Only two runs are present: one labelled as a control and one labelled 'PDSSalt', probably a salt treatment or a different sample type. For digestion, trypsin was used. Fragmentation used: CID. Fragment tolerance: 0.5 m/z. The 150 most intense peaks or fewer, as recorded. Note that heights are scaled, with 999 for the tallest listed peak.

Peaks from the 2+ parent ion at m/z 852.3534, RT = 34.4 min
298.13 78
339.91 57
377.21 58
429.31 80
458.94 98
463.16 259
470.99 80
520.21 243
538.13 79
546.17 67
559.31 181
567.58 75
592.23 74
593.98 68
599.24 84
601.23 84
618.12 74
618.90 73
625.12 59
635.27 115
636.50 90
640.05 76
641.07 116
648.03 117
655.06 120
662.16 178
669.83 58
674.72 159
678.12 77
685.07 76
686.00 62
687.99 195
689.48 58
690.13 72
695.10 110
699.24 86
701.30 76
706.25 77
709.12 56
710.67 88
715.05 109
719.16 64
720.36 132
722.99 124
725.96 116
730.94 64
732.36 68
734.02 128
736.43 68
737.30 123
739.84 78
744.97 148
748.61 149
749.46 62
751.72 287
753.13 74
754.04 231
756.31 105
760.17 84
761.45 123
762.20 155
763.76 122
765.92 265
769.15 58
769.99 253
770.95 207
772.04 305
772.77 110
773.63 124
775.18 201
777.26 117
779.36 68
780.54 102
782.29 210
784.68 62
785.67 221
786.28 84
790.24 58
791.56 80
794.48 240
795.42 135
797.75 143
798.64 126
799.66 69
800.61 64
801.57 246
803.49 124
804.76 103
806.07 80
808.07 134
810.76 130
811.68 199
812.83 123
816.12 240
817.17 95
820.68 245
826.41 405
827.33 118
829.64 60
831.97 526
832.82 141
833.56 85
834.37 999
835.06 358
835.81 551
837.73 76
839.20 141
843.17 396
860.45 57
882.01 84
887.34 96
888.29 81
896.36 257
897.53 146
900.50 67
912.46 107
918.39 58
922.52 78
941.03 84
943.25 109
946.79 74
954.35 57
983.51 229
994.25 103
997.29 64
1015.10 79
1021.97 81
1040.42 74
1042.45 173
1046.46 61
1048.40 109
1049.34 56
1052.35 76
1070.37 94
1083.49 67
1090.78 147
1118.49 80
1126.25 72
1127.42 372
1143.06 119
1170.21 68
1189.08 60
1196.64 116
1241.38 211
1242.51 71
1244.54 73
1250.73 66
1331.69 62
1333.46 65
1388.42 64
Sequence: SGGGGGGFGSSGGFGDSGSGR
Est. probability: 0.99
Modifications: none; Molecular formula: C67H98N24O29; Calculated monoisotopic mass: 1702.6932 Da; Precursor error: -0.5 ppm; Backbone bonds with an ion: 9 of 20; Precursor neutral mass: 1702.692 Da
Fragment matches:
298.13: b5-H2O
463.16: y5
635.27: y7
751.72: y18++
782.29: y8
790.24: b11-H2O
839.20: y9
843.17: parent-H2O++
896.36: y10
897.53: y10 iso1
983.51: y11
1070.37: y12
1127.42: y13
1241.38: b16
1242.51: b16 iso1